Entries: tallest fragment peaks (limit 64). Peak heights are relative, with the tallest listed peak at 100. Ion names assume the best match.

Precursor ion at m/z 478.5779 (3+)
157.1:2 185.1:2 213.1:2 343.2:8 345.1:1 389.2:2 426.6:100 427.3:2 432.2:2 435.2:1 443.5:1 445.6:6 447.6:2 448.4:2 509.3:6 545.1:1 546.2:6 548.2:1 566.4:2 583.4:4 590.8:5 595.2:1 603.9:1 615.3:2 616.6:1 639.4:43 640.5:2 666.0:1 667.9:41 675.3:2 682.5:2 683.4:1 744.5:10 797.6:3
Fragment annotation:
426.6: y11(3+)
639.4: y11(2+)
667.9: y12(2+)
343.2: y3
509.3: y9(2+)
445.6: y12(3+)
546.2: b10(2+)
590.8: y10(2+)
157.1: b2
First choice: VGPYGFFAHDPVK (99%)
Molecular formula: C70H96N16O17
Calculated monoisotopic mass: 1432.7139 Da
Error: -1.4 ppm
Intensity explained: 81%
Bond coverage: 5 of 12
Observed mass: 1432.712 Da
Order not fixed by the main ion series: G5-D10, P11-K13

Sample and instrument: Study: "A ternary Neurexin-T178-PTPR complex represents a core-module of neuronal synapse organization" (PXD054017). Organisms in this study: Mus musculus and Rattus norvegicus. Sample conditions: material: brain membrane fraction; treatment: affinity purification with anti-NRX1A; method: Orbitrap Elite, CID top10. Protease: trypsin. The fragments were produced by CID. The fragment scans are low resolution (about ±0.5 m/z).